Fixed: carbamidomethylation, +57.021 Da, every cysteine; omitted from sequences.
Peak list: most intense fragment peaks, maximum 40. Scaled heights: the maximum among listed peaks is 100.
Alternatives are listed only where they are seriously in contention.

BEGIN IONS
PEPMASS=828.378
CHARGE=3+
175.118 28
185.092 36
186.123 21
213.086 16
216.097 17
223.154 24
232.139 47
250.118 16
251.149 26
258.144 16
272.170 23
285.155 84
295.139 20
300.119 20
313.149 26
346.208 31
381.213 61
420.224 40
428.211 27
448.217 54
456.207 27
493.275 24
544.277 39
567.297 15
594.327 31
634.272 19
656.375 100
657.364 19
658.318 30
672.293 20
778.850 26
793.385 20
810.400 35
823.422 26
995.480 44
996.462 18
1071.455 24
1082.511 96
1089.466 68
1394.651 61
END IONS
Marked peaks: y3 346.208, y4 493.275, y5 594.327, y7 823.422, y9 995.480, y10 1082.511, y13 1394.651, b2 185.092, b3 300.119, b5 456.207, b11 1089.466, y2-NH3 258.144, b11-H2O 1071.455, a5 428.211, int(PSQ-H2O) 295.139, int(PSQ) 313.149, int(QTFA) 448.217
Candidates, best first:
1) SPDGVSKDESSPSQSGDTQTFAQK (prob. 0.90)
PTMs: none | Elemental formula: C101H159N29O44 | Calculated mass: 2482.1096 Da | Protein's organism: Mus musculus | Residues the ladder does not order: S1-P2, G4-V5, S6-S11, P12-Q14, G16-D17, T18-Q19, A22-K24

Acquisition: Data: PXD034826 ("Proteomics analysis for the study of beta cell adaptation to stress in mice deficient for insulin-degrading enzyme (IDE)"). Origin (species): Mus musculus. Cleavage enzyme: trypsin. The instrument was timsTOF. Fragment peaks have been charge-reduced to 1+ wherever their charge could be determined.